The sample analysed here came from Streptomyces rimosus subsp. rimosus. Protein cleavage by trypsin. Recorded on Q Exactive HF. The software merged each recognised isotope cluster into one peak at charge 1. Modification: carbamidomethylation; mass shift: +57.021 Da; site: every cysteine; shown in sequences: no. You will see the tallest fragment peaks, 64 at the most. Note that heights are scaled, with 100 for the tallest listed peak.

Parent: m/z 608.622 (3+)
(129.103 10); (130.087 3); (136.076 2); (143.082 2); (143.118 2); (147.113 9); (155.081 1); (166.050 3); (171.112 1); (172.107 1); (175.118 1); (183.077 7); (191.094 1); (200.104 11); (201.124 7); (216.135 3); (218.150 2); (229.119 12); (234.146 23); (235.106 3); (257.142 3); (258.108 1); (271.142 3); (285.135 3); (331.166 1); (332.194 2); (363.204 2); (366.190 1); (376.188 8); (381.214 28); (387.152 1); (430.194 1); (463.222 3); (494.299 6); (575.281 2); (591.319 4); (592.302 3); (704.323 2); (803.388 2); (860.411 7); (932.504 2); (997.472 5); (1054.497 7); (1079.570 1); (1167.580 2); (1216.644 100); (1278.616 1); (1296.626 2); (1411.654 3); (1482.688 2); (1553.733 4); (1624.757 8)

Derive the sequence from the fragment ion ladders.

With m/z 608.622 and charge 3+, the precursor has a neutral mass of 1822.844 Da.

y ladder, read from the C-terminal end, beginning with water plus a proton (19.018):
y1 147.113: +128.095 = K
y2 218.150: +71.037 = A
y3 332.194: +114.044 = N
y ion 575.281: +243.087 = a gap (could be D + Q, or E + N, or G + W, in either order)
y ion 704.323: +129.042 = E
y ion 803.388: +99.065 = V
y ion 860.411: +57.023 = G
y ion 997.472: +137.061 = H
y ion 1054.497: +57.025 = G
y ion 1167.580: +113.083 = L/I
y ion 1296.626: +129.046 = E
y ion 1411.654: +115.028 = D
y ion 1482.688: +71.034 = A
y ion 1553.733: +71.045 = A
y ion 1624.757: +71.024 = A
Remainder from the last y ion to MH+: 199.09 = a gap (could be A + Q, in either order)

Reading from the N-terminal end, the b series starts at a proton (1.007):
b2 200.104: +199.097 = a gap (could be A + Q, in either order)
b3 271.142: +71.038 = A

Putting the steps together: (199.097 Da)AAADELGHGVE(243.087 Da)NAK. This is not a full sequence. Any L could be I.

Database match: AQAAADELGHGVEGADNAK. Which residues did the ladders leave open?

Gap 199.097 -> AQ (199.096)
Gap 243.087 -> GAD (243.086)
The whole peptide comes to 1822.845 Da, against 1822.844 measured.

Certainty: secure
Marked peaks: 200.10 [b(2)]; 129.10 [y(1)-H2O]; 147.11 [y(1)]; 1624.76 [y(17)]; 860.41 [y(9)]; 201.12 [y(2)-NH3]; 1054.50 [y(11)]; 183.08 [b(2)-NH3]; 997.47 [y(10)]; 1553.73 [y(16)]; 271.14 [b(3)]; 130.09 [y(1)-NH3]; 1411.65 [y(14)]; 1482.69 [y(15)]; 575.28 [y(6)]; 704.32 [y(7)]; 332.19 [y(3)]; 218.15 [y(2)]; 1296.63 [y(13)]; 1167.58 [y(12)]; 803.39 [y(8)]; 258.11 [int(AAD)]; 172.11 [a(2)]; 1278.62 [y(13)-H2O]; 430.19 [y(4)-NH3]; 387.15 [int(AADE)]